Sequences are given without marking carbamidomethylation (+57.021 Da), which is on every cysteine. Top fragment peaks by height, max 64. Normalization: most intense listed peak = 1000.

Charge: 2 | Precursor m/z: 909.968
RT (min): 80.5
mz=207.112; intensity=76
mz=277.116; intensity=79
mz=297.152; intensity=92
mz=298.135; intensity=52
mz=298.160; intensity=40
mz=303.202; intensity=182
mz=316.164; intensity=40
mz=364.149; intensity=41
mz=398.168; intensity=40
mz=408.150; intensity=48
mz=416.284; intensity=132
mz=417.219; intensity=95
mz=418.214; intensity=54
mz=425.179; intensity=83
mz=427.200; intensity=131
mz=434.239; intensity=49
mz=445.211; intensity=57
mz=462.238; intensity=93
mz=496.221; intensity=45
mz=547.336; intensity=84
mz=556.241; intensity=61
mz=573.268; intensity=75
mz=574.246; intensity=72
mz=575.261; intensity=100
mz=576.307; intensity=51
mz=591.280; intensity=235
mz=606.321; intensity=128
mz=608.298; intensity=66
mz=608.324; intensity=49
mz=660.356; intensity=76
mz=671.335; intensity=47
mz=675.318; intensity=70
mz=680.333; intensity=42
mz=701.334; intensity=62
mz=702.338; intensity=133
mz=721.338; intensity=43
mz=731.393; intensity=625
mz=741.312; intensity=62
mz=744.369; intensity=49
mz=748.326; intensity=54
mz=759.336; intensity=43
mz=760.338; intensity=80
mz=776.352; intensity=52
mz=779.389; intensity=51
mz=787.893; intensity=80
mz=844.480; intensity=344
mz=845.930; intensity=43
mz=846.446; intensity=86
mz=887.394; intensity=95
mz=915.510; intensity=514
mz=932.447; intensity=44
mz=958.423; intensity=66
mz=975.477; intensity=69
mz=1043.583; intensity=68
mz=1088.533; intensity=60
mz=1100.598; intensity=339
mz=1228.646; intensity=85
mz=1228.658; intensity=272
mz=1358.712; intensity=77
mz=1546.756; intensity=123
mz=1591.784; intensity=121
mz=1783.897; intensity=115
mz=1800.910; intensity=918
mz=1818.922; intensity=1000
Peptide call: QVSFEQGQALADELGVK, firm
Molecular formula: C79H127N21O28
Monoisotopic mass: 1817.9159 Da
Matched intensity: 62%
Bond coverage: 12 of 16
Protein match: GTP-binding protein ypt2 (ypt2, P17609)
Protein positions: 131-147
Precursor neutral mass: 1817.921 Da
Order taken from the database: S3-F4, D12-E13, G15-K17
Annotation:
mz,ion
277.116,internal FE
297.152,b3-H2O
298.135,b3-NH3
303.202,y3
364.149,internal SFE
416.284,y4
434.239,a4
445.211,b4-NH3
462.238,b4
573.268,b5-H2O
574.246,b5-NH3
591.280,b5
606.321,y12-NH3²⁺
660.356,y6
701.334,b6-H2O
731.393,y7
744.369,y14-NH3²⁺
759.336,b7-NH3
776.352,b7
787.893,y15-NH3²⁺
844.480,y8
845.930,y16²⁺
887.394,b8-NH3
915.510,y9
958.423,b9-NH3
1043.583,y10
1088.533,b10
1100.598,y11
1228.658,y12
1591.784,y15
1818.922,prec

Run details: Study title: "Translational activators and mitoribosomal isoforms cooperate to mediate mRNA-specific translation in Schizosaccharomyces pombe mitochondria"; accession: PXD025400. This sample is of Schizosaccharomyces pombe 927 origin. Experimental condition: material: mitochondria; extract: anti-cMyc immunoprecipitate. The sample was digested using trypsin. Data acquired on timsTOF Pro.